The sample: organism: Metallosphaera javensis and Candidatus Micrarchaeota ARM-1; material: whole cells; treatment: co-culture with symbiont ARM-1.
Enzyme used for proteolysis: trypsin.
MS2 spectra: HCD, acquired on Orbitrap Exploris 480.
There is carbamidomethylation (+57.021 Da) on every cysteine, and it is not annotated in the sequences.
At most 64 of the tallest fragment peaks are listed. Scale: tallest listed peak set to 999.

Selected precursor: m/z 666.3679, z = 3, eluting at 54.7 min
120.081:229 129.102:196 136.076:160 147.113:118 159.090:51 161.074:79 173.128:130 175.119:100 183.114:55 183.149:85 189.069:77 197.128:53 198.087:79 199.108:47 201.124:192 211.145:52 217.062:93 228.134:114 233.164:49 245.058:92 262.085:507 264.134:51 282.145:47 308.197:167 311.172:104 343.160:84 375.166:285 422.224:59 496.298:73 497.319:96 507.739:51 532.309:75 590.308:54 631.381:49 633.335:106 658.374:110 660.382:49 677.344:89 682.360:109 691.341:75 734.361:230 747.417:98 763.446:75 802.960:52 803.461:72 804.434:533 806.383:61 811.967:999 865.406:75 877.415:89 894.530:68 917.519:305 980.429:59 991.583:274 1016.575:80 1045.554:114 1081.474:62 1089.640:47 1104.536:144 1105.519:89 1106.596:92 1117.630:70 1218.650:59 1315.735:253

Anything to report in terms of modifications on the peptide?
Yes, it has oxidation on M1.

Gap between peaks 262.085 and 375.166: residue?
A gap of 113.081 fits leucine or isoleucine (L/I), residue mass 113.084.

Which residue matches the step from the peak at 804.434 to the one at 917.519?
Peak-to-peak difference 113.085; matches leucine or isoleucine (L/I), residue mass 113.084.

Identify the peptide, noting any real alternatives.
1) M[+15.9949]NLPPLPTTVIGSYPRPK: firm

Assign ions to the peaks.
147.113 y1
497.319 y4
660.382 y5
747.417 y6
804.434 y7
917.519 y8
1016.575 y9
1117.630 y10
1315.735 y12
658.374 y12++
763.446 y14++
811.967 y15++
262.085 b2
375.166 b3
682.360 b6
129.102 y1-H2O
802.960 y15-H2O++
803.461 y15-NH3++
198.087 b2-CH4SO
245.058 b2-NH3
311.172 b3-CH4SO
173.128 internal TV-CO
183.114 internal TV-H2O
183.149 internal LP-CO
199.108 internal PT
201.124 internal TV
211.145 internal LP
228.134 internal NL
308.197 internal LPP
136.076 imm. Y

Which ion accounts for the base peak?
m/z 811.967 is identified as y15++, representing the last 15 residues (PPLPTTVIGSYPRPK), charge 2+.